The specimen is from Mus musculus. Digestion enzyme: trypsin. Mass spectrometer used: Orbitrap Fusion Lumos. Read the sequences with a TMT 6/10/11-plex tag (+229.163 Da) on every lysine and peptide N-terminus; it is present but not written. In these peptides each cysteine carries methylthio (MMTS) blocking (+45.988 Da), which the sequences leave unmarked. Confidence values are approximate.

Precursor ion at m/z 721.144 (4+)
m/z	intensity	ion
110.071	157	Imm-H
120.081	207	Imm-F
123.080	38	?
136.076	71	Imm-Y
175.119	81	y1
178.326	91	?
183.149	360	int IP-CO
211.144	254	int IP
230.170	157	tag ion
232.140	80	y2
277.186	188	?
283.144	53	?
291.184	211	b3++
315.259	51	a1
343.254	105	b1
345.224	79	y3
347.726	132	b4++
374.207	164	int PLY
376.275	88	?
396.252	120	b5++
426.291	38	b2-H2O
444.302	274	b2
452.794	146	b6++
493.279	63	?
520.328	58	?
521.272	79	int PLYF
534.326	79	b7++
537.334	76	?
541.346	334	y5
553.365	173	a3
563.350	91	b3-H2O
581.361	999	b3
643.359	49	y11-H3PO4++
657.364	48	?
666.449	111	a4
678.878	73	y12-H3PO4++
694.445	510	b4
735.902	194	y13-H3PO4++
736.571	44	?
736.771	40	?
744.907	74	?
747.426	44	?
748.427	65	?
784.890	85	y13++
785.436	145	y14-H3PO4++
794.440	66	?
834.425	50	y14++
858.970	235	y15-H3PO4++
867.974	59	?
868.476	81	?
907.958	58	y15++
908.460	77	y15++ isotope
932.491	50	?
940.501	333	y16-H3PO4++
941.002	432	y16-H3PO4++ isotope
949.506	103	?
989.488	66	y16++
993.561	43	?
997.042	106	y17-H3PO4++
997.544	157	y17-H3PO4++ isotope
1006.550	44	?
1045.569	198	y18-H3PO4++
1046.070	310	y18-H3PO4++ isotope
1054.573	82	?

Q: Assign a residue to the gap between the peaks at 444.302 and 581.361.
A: gap=137.059; residue=histidine (H); residue mass=137.059

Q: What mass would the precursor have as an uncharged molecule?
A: Taking the proton mass 1.00728 off the m/z and then multiplying by 4 gives 2880.547 Da.

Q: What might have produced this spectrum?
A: {"ITHIPLYFVNAQFPRFS(ph)PVLGR": "near certain, 99%"}

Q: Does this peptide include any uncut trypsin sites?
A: The chain stayed uncut after R15, which makes 1.

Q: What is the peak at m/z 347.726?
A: m/z 347.726 is due to b4++, that is, the first 4 residues (ITHI), charge 2+.